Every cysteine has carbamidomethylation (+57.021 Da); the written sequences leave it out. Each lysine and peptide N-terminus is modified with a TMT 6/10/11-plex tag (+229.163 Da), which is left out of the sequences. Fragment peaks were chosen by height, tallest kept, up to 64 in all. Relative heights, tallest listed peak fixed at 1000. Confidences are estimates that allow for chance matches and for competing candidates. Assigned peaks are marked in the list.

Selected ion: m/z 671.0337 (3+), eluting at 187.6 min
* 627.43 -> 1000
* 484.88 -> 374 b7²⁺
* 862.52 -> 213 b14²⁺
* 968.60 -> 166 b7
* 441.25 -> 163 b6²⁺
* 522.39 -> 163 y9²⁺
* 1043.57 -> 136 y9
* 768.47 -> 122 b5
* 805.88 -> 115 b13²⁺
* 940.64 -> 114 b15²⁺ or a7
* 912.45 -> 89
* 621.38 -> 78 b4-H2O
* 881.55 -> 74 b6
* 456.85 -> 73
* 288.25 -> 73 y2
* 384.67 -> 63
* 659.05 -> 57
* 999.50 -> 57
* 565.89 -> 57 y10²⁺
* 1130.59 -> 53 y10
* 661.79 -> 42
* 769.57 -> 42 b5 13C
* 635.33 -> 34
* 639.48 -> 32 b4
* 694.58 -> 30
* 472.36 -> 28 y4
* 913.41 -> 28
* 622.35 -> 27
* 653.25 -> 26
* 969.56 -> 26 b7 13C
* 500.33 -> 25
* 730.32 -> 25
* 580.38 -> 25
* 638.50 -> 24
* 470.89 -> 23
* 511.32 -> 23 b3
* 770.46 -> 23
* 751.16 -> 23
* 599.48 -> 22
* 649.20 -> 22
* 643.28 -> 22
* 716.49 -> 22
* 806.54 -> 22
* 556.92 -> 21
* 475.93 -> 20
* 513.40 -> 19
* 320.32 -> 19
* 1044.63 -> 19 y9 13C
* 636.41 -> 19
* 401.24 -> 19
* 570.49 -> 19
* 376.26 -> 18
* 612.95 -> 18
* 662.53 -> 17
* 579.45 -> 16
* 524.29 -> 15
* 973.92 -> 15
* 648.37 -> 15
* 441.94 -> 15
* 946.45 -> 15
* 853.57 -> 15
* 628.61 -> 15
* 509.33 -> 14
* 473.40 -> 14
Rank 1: APLQELSPSEEEALRL
Reliability: 99%
Modifications: only the fixed ones
Theoretical neutral mass: 2010.0836 Da
Mass error: -2.2 ppm
Matched intensity: 49%
Cleavages seen: 8 of 15
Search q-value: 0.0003
Observed mass: 2010.079 Da
Specificity: one end was not made by the enzyme
Order not shown by the fragments: A1-L3, P8-E12, R15-L16

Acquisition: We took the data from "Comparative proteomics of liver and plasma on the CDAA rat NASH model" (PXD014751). Sample: Rattus norvegicus. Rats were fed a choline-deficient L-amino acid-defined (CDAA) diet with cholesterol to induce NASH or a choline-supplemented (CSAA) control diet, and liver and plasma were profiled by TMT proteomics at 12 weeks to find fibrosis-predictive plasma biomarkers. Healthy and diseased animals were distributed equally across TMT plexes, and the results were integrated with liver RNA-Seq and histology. Sample conditions: strain: Han Wistar (RjHan:WI); time: 12 weeks on diet; diet: CDAA and CSAA animals mixed in one TMT plex. Protein cleavage by trypsin. The instrument in this experiment was Orbitrap Fusion Lumos; ions were fragmented by CID. Fragment masses are of low resolution, good to about 0.5 m/z.